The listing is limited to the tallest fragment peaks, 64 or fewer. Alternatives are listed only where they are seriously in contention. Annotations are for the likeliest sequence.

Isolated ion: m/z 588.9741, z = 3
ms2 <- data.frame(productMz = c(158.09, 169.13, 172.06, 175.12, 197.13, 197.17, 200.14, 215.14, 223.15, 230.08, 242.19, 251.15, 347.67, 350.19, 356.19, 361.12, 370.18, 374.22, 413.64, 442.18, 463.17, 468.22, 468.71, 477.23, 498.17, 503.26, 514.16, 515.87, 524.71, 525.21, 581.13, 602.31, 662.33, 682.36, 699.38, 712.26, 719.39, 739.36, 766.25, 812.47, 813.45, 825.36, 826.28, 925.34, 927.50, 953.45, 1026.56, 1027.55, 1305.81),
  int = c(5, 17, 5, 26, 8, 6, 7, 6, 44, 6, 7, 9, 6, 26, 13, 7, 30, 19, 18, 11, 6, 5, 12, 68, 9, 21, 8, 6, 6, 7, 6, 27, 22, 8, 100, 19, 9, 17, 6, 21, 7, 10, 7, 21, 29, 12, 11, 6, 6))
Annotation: {"y1": 175.12, "y3": 374.22, "y4": 503.26, "y6": 699.38, "y6^2": 350.19, "y7": 812.47, "y8": 927.50, "y9": 1026.56, "y12^2": 682.36, "b2": 242.19, "b6": 739.36, "b6^2": 370.18, "b8": 953.45, "b8^2": 477.23, "y1-NH3": 158.09, "b8-H2O^2": 468.22, "b8-NH3^2": 468.71, "int(PV-CO)": 169.13, "int(PV)": 197.13, "int(C[Carbamidomethyl]AE)": 361.12, "int(C[Carbamidomethyl]AEH)": 498.17}
Call: KIC[Carbamidomethyl]AEHVDIPVEAQR
Chance of being right: 0.99
Modified residues: carbamidomethylation on C3 | Elemental formula: C75H125N23O24S | Calculated monoisotopic mass: 1763.8989 Da | Precursor error: +0.9 ppm | Bonds covered: 9 of 14 | Observed mass: 1763.900 Da | Stretches of unproven order: K1-I2, A4-H6, P10-V11, A13-Q14

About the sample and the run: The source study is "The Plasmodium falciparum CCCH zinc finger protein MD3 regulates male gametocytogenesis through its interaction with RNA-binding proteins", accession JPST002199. Recorded for this sample: organism: Plasmodium falciparum. The sample was digested using trypsin. These are HCD spectra.